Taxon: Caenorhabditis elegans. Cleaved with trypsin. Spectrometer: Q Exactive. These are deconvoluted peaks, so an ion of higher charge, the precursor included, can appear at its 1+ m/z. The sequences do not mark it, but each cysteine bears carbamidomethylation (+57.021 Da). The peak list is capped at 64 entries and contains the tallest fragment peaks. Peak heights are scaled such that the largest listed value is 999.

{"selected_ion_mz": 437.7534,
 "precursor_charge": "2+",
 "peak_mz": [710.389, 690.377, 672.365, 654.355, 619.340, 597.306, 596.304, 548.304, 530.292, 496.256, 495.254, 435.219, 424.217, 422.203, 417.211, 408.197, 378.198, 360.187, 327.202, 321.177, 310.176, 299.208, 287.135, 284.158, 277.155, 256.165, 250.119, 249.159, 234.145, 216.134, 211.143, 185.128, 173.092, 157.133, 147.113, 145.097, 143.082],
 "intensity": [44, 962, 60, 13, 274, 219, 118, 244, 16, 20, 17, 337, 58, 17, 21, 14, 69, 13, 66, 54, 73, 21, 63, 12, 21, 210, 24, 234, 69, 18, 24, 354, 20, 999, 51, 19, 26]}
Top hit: AIAALGGSSK
Match probability: 0.99
Theoretical neutral mass: 873.4920 Da | Precursor mass error: +0.3 ppm | Explained intensity: 82% | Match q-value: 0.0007 | Organism: Caenorhabditis elegans
Fragment ions: y1 at 147.11, y2 at 234.15, y3 at 321.18, y4 at 378.20, y5 at 435.22, y6 at 548.30, y7 at 619.34, y7^2 at 310.18, y8 at 690.38, b2 at 185.13, b3 at 256.17, b4 at 327.20, y2-H2O at 216.13, y4-H2O at 360.19, y5-H2O at 417.21, y6-H2O at 530.29, y8-H2O at 672.37, b9-H2O at 710.39, a2 at 157.13, a4 at 299.21, internal AA at 143.08